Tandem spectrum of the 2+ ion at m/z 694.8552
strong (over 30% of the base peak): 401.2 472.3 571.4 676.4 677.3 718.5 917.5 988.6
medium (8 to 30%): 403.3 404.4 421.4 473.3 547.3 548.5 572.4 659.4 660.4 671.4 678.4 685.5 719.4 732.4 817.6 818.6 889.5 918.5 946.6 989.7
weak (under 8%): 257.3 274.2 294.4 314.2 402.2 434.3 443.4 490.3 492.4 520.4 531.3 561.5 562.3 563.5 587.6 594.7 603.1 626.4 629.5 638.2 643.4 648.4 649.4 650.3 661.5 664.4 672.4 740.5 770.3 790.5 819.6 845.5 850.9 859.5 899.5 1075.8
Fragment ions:
401.2 → y3
472.3 → y4
571.4 → y5
718.5 → y6
817.6 → y7
946.6 → y8
314.2 → b3
572.4 → b5
671.4 → b6
818.6 → b7
917.5 → b8
988.6 → b9
899.5 → b8-H2O
643.4 → a6
790.5 → a7
402.2 → y3 13C
473.3 → y4 13C
672.4 → b6 13C
719.4 → y6 13C
819.6 → b7 13C
918.5 → b8 13C
989.7 → b9 13C
Match: LAEEEVFVAPER
Chance of being right: 0.99
Lower-ranked matches: none
Modified residues: none
Calculated mass: 1387.6983 Da
Error: -1.8 ppm
Protein's organism: Myxococcus xanthus
Stretches of unproven order: L1-E3, P10-R12

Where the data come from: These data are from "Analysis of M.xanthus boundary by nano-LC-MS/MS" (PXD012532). Sample origin: Myxococcus xanthus DK 1622. Sample conditions: strain: DK1622; material: colony cells from interaction zone; medium: CTT agar (1.5%); pairing: wild type with wild type (non-boundary); genotype: wild type. Cleavage enzyme: trypsin. Run on LTQ Orbitrap Velos, fragmented with CID. Expect fragment mass errors of up to 0.5 m/z.